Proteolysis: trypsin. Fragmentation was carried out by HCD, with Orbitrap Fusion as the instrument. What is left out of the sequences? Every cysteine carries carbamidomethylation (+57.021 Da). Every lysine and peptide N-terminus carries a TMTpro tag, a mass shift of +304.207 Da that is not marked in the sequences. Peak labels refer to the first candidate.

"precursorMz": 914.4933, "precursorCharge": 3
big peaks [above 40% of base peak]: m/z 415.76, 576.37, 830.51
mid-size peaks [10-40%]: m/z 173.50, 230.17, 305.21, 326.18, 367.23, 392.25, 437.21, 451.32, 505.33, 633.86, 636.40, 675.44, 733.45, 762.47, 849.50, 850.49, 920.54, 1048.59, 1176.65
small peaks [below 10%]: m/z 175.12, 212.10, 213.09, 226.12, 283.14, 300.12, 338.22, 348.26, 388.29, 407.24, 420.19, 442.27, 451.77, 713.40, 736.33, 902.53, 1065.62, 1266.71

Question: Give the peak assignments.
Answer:
y5 830.51
y5++ 415.76
b3 576.37
b4 675.44
y4 733.45
y1 451.32
b9 1176.65
b8 1048.59
y3 636.40
y4++ 367.23
int PGGPQ 437.21
tag ion 305.21
y10++ 633.86
b5 762.47
b7 920.54
b6 849.50
b2 505.33
b1 392.25
int PDS 300.12
int QP 226.12
y10 1266.71
int GPQ 283.14
b7-H2O 902.53
int PD 213.09
y5-NH3++ 407.24
int PGG 212.10

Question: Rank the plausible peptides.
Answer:
* SLAVSSAQQPDSPGGPQPPGQK, 0.99

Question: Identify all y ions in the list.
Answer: y1, y3, y4, y5 and y10.